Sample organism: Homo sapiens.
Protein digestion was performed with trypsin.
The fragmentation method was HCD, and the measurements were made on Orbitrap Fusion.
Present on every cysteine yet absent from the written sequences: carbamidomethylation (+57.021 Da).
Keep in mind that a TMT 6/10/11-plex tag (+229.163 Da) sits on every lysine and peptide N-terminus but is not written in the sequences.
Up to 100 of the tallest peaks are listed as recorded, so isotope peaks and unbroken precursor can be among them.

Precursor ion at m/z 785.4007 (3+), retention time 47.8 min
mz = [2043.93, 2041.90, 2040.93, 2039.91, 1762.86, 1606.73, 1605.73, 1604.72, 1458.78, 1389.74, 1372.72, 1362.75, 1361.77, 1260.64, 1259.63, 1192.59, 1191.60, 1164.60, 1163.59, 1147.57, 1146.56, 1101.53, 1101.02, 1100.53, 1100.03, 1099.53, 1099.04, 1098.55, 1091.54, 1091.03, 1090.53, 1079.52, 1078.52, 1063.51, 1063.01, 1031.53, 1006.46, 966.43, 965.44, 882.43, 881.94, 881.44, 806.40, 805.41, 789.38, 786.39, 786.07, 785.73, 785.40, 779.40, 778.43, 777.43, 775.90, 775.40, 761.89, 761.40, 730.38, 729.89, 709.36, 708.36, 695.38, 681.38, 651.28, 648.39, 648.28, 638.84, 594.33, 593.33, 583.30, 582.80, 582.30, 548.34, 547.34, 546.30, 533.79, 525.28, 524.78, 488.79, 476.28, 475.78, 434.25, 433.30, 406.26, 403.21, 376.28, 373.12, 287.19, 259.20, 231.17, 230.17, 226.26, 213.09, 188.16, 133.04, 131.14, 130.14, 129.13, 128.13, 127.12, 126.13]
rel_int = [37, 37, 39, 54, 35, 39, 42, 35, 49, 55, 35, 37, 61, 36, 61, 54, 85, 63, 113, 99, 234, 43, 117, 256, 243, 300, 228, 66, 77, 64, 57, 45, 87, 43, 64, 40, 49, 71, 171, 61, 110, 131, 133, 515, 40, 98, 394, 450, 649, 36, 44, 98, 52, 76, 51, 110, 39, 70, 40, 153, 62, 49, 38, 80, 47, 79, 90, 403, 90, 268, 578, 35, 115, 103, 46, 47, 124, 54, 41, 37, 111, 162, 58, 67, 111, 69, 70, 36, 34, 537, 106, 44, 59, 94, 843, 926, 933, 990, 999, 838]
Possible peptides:
#1 GFLTERDDILCPDCGK - very high, 99%
Modifications: only the fixed ones
Formula: C95[13C]8H166N24[15N]2O32S2
Theoretical neutral mass: 2353.1812 Da
Precursor error: -0.4 ppm
Bond coverage: 14 of 15
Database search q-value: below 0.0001
Source protein: Four and a half LIM domains protein 2 (FHL2, Q14192)
Protein positions: 262-277
Observed mass: 2353.180 Da
Order not shown by the fragments: R6-D7
Peak labels:
reporter: 126.13
reporter: 127.12
reporter: 128.13
reporter: 129.13
reporter: 130.14
reporter: 131.14
imm C(cam): 133.04
int(PD): 213.09
tag ion: 230.17
tag ion M+1: 231.17
a1: 259.20
b1: 287.19
int(CPD): 373.12
y1: 376.28
y5^2+: 403.21
a2: 406.26
y2: 433.30
b2: 434.25
b7^2+: 524.78
b7^2+ M+1: 525.28
b3: 547.34
b8^2+: 582.30
b8^2+ M+1: 582.80
b8^2+ M+2: 583.30
y3: 593.33
y3 M+1: 594.33
b9^2+: 638.84
b4: 648.39
b10^2+: 695.38
y4: 708.36
y4 M+1: 709.36
b11^2+: 775.40
b5: 777.43
b5 M+1: 778.43
prec-18^3+: 779.40
prec^3+: 785.40
prec^3+ M+1: 785.73
prec^3+ M+2: 786.07
y11^2+: 789.38
y5: 805.41
y5 M+1: 806.40
b13^2+: 881.44
b13^2+ M+1: 881.94
b13^2+ M+2: 882.43
y6: 965.44
y6 M+1: 966.43
b7-17: 1031.53
y7: 1078.52
y7 M+1: 1079.52
b8-17: 1146.56
b8-17 M+1: 1147.57
b8: 1163.59
b8 M+1: 1164.60
y8: 1191.60
b9-17: 1259.63
b9-17 M+1: 1260.64
a10: 1361.77
b10-17: 1372.72
b10: 1389.74